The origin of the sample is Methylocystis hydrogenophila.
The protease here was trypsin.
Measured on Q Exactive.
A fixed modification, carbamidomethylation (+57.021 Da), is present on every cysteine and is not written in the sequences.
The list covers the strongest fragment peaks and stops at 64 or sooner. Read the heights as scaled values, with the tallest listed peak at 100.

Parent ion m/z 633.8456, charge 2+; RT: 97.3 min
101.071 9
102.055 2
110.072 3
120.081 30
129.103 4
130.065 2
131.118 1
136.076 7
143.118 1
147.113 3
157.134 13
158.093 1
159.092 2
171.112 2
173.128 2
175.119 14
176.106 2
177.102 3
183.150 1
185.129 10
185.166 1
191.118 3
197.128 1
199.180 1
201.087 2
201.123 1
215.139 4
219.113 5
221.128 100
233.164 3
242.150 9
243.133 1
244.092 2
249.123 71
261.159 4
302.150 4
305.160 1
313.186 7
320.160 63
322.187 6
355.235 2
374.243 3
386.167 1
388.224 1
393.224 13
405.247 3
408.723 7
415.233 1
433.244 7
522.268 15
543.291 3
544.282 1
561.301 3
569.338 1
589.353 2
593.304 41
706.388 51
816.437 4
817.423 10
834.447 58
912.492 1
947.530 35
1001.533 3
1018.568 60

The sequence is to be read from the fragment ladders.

Since the precursor at m/z 633.8456 has charge 2+, its neutral mass is 1265.677 Da.

Start at 19.018 (water plus a proton) and follow the y series from the C-terminus:
y1 175.119: +156.101 = R
y2 322.187: +147.068 = F
y3 393.224: +71.037 = A
y4 522.268: +129.044 = E
y5 593.304: +71.036 = A
y6 706.388: +113.084 = L/I
y7 834.447: +128.059 = Q
y8 947.530: +113.083 = L/I
y9 1018.568: +71.038 = A
MH+ - last y ion: 248.12 = possibly F + T

Start at 1.007 (a proton) and follow the b series from the N-terminus:
b2 249.123: +248.116 = possibly F + T
b3 320.160: +71.037 = A
b4 433.244: +113.084 = L/I
b5 561.301: +128.057 = Q

Result: [248.116]ALQLAEAFR, incomplete where a mass is shown. Mass does not tell L from I, so L stands for either.

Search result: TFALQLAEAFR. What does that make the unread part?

248.116 = TF (calculated 248.116)
Peptide mass: 1265.677 Da (calculated).

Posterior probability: 0.99
Peaks accounted for:
175.119: y(1)
322.187: y(2)
393.224: y(3)
522.268: y(4)
593.304: y(5)
706.388: y(6)
834.447: y(7)
947.530: y(8)
1018.568: y(9)
249.123: b(2)
320.160: b(3)
433.244: b(4)
561.301: b(5)
158.093: y(1)-NH3
305.160: y(2)-NH3
816.437: y(7)-H2O
817.423: y(7)-NH3
408.723: y(7)-H2O 2+
1001.533: y(9)-NH3
302.150: b(3)-H2O
415.233: b(4)-H2O
543.291: b(5)-H2O
544.282: b(5)-NH3
221.128: a(2)
405.247: a(4)
157.134: int AL-CO
185.129: int AL
191.118: int FA-CO
201.087: int AE
219.113: int FA
242.150: int LQ
313.186: int ALQ
355.235: int LQL
101.071: imm. Q
102.055: imm. E
120.081: imm. F